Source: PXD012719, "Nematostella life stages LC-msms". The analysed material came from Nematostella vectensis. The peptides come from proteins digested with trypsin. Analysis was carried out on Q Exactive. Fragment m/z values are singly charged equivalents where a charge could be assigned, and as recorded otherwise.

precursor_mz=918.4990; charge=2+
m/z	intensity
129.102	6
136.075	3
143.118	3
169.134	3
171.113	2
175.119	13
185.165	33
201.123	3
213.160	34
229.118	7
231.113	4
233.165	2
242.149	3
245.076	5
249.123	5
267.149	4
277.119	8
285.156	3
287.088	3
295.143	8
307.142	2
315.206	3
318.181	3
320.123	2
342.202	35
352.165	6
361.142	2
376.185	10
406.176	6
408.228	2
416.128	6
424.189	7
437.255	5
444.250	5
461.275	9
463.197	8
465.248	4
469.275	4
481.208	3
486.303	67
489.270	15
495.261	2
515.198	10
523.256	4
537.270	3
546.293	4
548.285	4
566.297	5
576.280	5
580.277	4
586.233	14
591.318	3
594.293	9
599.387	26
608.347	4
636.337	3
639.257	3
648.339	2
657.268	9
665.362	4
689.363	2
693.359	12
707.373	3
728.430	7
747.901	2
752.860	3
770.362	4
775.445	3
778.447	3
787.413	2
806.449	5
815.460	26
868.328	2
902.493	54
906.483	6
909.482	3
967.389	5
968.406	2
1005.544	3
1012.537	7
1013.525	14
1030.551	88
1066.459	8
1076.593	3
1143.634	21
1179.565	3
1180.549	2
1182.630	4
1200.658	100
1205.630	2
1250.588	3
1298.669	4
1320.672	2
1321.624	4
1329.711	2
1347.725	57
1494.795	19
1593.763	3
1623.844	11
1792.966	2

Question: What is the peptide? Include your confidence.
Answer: IVEFFGIQSSELPTIR, probability 99%

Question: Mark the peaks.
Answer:
1200.658  y11
1030.551  y9
486.303  y4
1347.725  y12
902.493  y8
342.202  b3
213.160  b2
185.165  a2
815.460  y7
599.387  y5
1143.634  y10
1494.795  y13
489.270  b4
1013.525  y9-NH3
175.119  y1
693.359  b6
1623.844  y14
376.185  internal VEF
461.275  a4
277.119  internal EF
295.143  internal FF
728.430  y6
424.189  internal EFF
229.118  internal VE
1012.537  y9-H2O
352.165  internal FFG
406.176  internal EFF-H2O
806.449  b7
249.123  internal EF-CO
267.149  internal FF-CO
665.362  y12-H2O^2
469.275  y4-NH3
523.256  internal VEFF
465.248  internal FFGI
608.347  a5
636.337  b5
481.208  internal EFFG
242.149  internal IQ
778.447  a7
318.181  internal FGI
201.123  internal VE-CO
143.118  internal GI-CO
171.113  internal GI
747.901  y13^2
1329.711  y12-H2O

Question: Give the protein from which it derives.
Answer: Protein disulfide-isomerase (NEMVEDRAFT_v1g118540, A7SHH5), residues 297 to 312.

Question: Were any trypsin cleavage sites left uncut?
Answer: None.

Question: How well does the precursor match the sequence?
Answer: The calculated m/z is 918.4987, so the error is +0.3 ppm.

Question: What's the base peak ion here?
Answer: m/z 1200.658: y11, the last 11 residues (GIQSSELPTIR), charge 1+.